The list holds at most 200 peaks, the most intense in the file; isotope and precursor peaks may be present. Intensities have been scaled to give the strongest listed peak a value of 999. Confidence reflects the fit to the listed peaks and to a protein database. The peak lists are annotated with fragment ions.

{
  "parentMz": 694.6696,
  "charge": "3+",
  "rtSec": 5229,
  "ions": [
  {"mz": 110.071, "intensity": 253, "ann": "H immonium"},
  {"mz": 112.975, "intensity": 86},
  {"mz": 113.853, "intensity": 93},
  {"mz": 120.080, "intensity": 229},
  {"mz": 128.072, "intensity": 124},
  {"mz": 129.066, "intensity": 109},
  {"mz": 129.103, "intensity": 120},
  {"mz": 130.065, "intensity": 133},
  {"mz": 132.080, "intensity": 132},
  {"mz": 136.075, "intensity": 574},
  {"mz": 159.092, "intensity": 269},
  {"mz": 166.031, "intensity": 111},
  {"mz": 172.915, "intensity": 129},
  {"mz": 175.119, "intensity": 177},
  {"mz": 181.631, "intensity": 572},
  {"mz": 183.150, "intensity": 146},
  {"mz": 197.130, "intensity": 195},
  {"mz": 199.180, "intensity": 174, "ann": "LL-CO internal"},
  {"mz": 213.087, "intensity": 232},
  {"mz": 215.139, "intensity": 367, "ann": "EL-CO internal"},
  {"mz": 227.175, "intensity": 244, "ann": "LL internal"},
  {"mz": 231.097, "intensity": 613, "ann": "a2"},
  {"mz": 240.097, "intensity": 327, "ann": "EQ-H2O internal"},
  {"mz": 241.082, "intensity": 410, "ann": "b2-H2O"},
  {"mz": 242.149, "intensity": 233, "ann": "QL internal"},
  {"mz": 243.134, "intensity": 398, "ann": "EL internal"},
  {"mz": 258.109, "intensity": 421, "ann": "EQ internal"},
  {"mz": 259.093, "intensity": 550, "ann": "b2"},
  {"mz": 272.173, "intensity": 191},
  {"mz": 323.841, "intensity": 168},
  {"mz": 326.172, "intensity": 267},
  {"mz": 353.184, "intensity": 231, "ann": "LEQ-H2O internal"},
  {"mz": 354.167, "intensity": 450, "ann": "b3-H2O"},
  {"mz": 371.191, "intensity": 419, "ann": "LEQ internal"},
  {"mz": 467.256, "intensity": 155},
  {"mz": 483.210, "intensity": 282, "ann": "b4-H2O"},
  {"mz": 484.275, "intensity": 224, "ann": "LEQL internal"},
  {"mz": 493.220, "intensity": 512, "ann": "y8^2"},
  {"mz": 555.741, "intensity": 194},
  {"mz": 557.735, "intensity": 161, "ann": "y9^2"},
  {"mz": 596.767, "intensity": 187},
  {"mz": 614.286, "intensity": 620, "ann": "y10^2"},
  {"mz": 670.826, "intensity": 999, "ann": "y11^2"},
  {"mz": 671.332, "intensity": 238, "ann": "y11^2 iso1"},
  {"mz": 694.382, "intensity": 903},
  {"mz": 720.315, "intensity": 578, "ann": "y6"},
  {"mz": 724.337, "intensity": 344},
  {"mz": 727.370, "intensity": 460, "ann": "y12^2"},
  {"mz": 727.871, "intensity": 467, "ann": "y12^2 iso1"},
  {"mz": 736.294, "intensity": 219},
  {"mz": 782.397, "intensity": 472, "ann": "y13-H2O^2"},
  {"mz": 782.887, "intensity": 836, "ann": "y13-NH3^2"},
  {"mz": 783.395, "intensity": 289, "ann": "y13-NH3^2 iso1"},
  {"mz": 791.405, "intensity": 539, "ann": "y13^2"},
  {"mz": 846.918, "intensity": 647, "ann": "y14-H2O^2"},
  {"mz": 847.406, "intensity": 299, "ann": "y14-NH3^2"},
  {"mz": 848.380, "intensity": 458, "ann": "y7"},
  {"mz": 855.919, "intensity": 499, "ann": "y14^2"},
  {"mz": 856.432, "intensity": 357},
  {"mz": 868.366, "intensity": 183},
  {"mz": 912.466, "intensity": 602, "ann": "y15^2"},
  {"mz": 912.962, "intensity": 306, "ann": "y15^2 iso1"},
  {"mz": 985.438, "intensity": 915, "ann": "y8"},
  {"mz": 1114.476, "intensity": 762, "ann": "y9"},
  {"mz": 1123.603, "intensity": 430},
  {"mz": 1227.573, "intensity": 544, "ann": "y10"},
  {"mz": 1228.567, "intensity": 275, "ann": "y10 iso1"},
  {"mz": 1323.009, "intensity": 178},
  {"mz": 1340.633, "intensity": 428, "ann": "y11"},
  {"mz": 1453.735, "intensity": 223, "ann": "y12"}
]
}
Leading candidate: EELEQLLLEHQSRDEDV - 99%
Modifications: none | Elemental formula: C87H140N24O35 | Monoisotopic mass: 2080.9913 Da | Precursor error: -2.1 ppm | Intensity explained: 71% | Backbone bonds with an ion: 10 of 16 | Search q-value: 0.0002 | Protein match: At4g33625 (At4g33625, Q8GXK1) | Precursor neutral mass: 2080.987 Da

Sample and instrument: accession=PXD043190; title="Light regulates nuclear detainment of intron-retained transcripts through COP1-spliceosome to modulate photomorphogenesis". This sample is of Arabidopsis thaliana origin. Sample details: genotype: DCS3 overexpression (HA tag); treatment: immunoprecipitation bait DCS3 (HA tag). Digestion of the proteins employed trypsin. Fragment spectra were generated by HCD and measured on Orbitrap Fusion.